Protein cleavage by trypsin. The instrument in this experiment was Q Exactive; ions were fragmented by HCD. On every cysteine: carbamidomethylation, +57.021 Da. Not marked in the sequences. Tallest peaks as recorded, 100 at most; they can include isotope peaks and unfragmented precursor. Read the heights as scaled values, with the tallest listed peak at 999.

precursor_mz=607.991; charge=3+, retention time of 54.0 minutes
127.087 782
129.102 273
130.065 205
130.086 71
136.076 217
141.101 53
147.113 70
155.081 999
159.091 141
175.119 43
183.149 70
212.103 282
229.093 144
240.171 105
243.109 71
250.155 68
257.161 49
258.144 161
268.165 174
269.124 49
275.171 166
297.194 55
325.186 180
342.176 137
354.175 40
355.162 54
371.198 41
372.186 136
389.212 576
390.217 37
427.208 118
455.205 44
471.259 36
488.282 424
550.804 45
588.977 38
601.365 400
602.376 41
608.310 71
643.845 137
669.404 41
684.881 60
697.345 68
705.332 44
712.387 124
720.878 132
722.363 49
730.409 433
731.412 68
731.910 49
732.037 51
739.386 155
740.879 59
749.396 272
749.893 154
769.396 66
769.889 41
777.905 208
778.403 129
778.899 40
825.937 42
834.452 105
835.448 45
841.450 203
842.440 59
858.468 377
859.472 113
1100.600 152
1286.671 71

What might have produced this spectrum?
* GPLGPNWK[GG]QELVNQK (very high)

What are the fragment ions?
127.087 = a2 | 129.102 = y1-18 | 130.086 = y1-17 | 147.113 = y1 | 155.081 = b2 | 159.091 = imm(W) | 212.103 = int. PN | 240.171 = a3 | 243.109 = int. NQ | 250.155 = b3-18 | 257.161 = y2-18 | 258.144 = y2-17 | 268.165 = b3 | 269.124 = int. GPN | 275.171 = y2 | 297.194 = a4 | 325.186 = b4 | 342.176 = int. VNQ | 372.186 = y3-17 | 389.212 = y3 | 390.217 = y3 M+1 | 455.205 = int. GPNW | 471.259 = y4-17 | 488.282 = y4 | 550.804 = y8(2+) | 601.365 = y5 | 643.845 = y9(2+) | 705.332 = b7-17 | 722.363 = b7 | 730.409 = y6 | 731.412 = y6 M+1 | 740.879 = y11-17(2+) | 749.396 = y11(2+) | 749.893 = y11(2+) M+1 | 769.396 = y12-17(2+) | 777.905 = y12(2+) | 778.403 = y12(2+) M+1 | 778.899 = y12(2+) M+2 | 825.937 = y13-17(2+) | 834.452 = y13(2+) | 858.468 = y7 | 859.472 = y7 M+1 | 1100.600 = y8 | 1286.671 = y9